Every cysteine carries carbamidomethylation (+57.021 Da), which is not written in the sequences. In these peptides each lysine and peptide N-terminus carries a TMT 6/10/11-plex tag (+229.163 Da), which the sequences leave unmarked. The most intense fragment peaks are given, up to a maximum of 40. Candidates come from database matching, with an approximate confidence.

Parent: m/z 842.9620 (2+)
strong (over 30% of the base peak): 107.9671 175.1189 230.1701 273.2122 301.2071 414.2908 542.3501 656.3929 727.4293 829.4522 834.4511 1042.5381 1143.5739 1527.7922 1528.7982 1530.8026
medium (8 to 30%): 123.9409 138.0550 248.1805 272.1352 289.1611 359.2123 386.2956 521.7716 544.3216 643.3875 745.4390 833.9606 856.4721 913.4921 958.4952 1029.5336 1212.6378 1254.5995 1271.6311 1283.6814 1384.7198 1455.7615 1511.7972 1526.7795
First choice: ALQNAEGEVAALNR
Probability correct: 0.99
Close rivals: -
Mods: only the fixed ones
Theoretical neutral mass: 1683.9107 Da
Precursor mass error: -0.7 ppm
Intensity explained: 75%
Bond coverage: 13 of 13
Neutral mass: 1683.909 Da
Residues the ladder does not order: none
Annotated peaks: whole tag (230.17), b1 (301.21), b2 (414.29), y1 (175.12), parent-NH3^2+ (834.45), b4 (656.39), b3 (542.35), a1 (273.21), b5 (727.43), y8 (829.45), b8 (1042.54), y11 (1143.57), y13 (1384.72), y9 (958.50), y12 (1271.63), y6 (643.39), y2-NH3 (272.14), y10 (1029.53), b10 (1212.64), b11 (1283.68), a2 (386.30), y12-NH3 (1254.60), parent-H2O^2+ (833.96), b7 (913.49), y2 (289.16), y5 (544.32), b6 (856.47)

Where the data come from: Organism of origin: Eriocheir sinensis. Conditions of this sample: material: androgenic gland. Digestion protease: trypsin. For these measurements the instrument was Q Exactive HF and fragmentation was done by HCD.